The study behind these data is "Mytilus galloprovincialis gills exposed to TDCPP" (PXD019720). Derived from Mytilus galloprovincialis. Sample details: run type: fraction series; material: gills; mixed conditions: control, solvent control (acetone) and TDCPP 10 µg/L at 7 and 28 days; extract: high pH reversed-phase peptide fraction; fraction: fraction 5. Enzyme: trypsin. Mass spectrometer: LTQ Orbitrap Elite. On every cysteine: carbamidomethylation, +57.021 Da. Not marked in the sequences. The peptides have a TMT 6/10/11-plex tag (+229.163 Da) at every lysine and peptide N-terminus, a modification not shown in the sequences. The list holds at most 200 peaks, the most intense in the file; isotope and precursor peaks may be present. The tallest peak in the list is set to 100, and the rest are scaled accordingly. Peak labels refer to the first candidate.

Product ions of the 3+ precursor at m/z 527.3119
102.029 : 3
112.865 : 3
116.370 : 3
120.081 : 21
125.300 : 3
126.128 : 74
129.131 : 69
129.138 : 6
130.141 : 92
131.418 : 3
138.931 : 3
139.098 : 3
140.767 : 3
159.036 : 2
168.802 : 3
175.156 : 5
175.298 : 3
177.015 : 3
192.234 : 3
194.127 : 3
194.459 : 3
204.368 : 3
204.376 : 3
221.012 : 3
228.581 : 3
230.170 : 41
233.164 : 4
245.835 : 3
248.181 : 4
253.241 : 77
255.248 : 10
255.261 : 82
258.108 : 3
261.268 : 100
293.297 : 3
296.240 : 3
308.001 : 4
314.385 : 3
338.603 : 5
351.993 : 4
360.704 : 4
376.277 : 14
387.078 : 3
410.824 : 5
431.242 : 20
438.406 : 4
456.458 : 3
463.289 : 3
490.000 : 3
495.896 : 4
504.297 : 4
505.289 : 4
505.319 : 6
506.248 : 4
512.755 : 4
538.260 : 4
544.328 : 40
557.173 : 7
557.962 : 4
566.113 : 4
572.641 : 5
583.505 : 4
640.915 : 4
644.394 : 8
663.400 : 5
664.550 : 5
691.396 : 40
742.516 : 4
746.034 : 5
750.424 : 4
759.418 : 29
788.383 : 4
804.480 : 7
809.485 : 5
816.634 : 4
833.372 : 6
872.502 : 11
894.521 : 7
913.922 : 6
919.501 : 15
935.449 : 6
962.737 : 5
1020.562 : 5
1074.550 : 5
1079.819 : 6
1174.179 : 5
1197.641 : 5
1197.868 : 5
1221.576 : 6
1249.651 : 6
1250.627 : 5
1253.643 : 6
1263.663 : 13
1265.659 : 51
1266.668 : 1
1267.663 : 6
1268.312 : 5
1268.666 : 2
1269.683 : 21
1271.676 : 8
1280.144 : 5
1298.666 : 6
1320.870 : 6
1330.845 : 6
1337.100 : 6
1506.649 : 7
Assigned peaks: 120.08 (imm. F), 126.13 (tag reporter), 129.13 (tag reporter), 129.14 (tag reporter), 130.14 (tag reporter), 230.17 (tag ion), 376.28 (y1), 431.24 (b2), 505.32 (y2), 544.33 (b3), 644.39 (y3-NH3), 663.40 (a4), 691.40 (b4), 759.42 (y4-NH3), 804.48 (b5), 872.50 (y5-NH3), 919.50 (b6)
Sequence: NSLFIDREK
Match confidence: 50%
Close rivals: NSIFIDREK, probability 50%
I/L variants: identical fragment masses.
Precursor neutral mass: 1578.914 Da